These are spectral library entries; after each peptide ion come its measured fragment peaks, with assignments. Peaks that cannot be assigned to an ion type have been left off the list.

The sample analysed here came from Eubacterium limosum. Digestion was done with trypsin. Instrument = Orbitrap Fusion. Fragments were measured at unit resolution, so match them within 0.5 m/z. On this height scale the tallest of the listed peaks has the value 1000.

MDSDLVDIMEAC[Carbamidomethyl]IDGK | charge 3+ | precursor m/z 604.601
204.1 <284> y2 | 319.2 <532> y3 | 332.2 <126> y6^2 | 396.7 <157> y7^2 | 432.3 <189> y4 |
445.4 <261> b8^2 | 449.2 <73> b4 | 462.4 <415> y8^2 | 510.6 <535> b9^2 | 519.0 <162> y9^2 |
575.4 <455> b10^2 | 576.3 <751> y10^2 | 592.3 <759> y5 | 610.9 <99> b11^2 | 625.7 <134> y11^2 |
643.3 <100> b6-H2O | 645.3 <234> y6-H2O | 661.2 <1000> b6 | 662.3 <302> b6 iso1 | 663.2 <432> y6 |
664.2 <189> y6 iso1 | 690.7 <228> b12^2 | 747.3 <251> b13^2 | 774.4 <114> y14-H2O^2 or y7-H2O | 776.2 <322> b7 |
777.3 <119> b7 iso1 | 783.3 <46> y14^2 | 792.3 <878> y7 | 793.3 <242> y7 iso1 | 833.4 <120> b15^2 |
841.1 <168> y15^2 | 889.3 <720> b8 | 890.3 <439> b8 iso1 | 906.4 <91> y8-NH3 | 923.3 <356> y8 |
924.4 <172> y8 iso1 | 1020.4 <164> b9 | 1151.4 <99> y10 | 1380.5 <77> b12
Probability: 99%